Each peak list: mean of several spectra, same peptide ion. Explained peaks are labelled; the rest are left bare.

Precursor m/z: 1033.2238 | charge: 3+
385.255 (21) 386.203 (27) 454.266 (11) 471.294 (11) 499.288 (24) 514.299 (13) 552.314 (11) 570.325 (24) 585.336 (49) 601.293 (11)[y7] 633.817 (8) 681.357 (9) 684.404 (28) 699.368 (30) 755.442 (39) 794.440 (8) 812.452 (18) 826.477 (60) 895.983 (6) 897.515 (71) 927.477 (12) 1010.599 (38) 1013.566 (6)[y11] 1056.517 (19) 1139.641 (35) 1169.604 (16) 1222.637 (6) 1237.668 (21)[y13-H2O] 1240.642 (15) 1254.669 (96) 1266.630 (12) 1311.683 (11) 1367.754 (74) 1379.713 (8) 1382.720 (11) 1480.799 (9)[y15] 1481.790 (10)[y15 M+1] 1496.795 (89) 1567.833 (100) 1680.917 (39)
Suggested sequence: FGGLLAVNNVNLELYPQEIVSLIGPN[+0.9840]GAGK
Estimated confidence: low, 50%
Other possibilities: other, low, 50%

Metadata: Biological source: Escherichia coli. Precursors were fragmented using HCD.